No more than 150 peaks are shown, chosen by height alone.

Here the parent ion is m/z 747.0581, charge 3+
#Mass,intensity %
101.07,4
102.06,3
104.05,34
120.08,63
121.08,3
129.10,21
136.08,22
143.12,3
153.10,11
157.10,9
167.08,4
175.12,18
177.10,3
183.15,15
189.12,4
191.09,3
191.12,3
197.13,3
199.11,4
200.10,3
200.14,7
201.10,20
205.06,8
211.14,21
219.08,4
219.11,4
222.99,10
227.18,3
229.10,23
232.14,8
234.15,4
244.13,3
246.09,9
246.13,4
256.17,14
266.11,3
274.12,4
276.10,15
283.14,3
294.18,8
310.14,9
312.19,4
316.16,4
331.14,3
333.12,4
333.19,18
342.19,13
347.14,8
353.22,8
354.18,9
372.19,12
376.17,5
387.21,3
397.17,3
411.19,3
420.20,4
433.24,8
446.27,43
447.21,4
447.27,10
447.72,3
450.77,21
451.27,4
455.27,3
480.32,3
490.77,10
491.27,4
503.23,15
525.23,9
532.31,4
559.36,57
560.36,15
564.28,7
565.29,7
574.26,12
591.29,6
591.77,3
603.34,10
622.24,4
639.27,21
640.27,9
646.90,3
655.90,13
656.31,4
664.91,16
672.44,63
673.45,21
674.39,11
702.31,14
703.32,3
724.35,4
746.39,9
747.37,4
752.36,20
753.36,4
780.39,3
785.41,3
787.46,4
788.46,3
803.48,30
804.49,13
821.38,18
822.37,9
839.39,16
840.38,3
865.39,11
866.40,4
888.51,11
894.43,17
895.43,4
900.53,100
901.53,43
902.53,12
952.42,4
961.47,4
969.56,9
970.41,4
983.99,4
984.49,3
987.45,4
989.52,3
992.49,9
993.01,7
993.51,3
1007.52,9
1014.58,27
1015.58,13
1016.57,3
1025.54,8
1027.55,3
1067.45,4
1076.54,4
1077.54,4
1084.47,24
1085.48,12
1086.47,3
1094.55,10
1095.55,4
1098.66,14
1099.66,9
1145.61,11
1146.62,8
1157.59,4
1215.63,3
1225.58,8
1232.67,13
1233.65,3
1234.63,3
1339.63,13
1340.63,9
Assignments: y1 +R at 175.12; y2 +G at 232.14; y3 +T at 333.19; y4 +L at 446.27; y5 +L at 559.36; y6 +L at 672.44; y7 +M at 803.48; y8 +P at 900.53; y8^2 at 450.77; y9 +N at 1014.58; y10 +M at 1145.61; y18^2 at 992.49; b2 +VG at 157.10; b3 +V at 256.17; b4 +P at 353.22; b6 +PD at 565.29; b8 +SQ at 780.39; b9 +N at 894.43; b10 +L at 1007.52; b11 +S at 1094.55; b12 +M at 1225.58; b13 +N at 1339.63; y3-NH3 at 316.16; y11-NH3 at 1215.63; y14-H2O^2 at 785.41; y18-NH3^2 at 983.99; b10-H2O at 989.52; b11-H2O at 1076.54; a2 at 129.10; internal SM-CO at 191.09; internal VP at 197.13; internal PM-CO at 201.10; internal SM at 219.08; internal LL at 227.18; internal PM at 229.10; internal MN at 246.09; internal VPP at 294.18; internal PPD at 310.14; internal SMN at 333.12; internal PML at 342.19; internal PPDS at 397.17; internal PMLL at 455.27; internal PPDSQ at 525.23; internal PPDSQN at 639.27; imm. Q at 101.07; imm. M at 104.05; y4+i at 447.27; y8^2+i at 451.27; y5+i at 560.36; internal PPDSQN+i at 640.27; y6+i at 673.45; y7+i at 804.49; b9+i at 895.43; y8+i at 901.53; y8+2i at 902.53; y18-NH3^2+i at 984.49; y9+i at 1015.58; y9+2i at 1016.57; b11-H2O+i at 1077.54; b11+i at 1095.55; y10+i at 1146.62; b13+i at 1340.63
What it could be:
1) VGVPPDSQNLSMNPMLLLTGR, 99%
Molecular formula: C96H163N27O30S2 | Calculated mass: 2238.1501 Da | Backbone bonds with an ion: 17 of 20 | Source protein: Alcohol dehydrogenase 1A (ADH1A, P07327) | Taxon: Homo sapiens | Neutral mass: 2238.152 Da | Residues the ladder does not order: V1-G2, P5-D6, S7-Q8

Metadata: The sample under study is from Homo sapiens. Experimental condition: material: liver tissue; method: LC-MS/MS, Q Exactive HF. MS2 fragmentation method: HCD.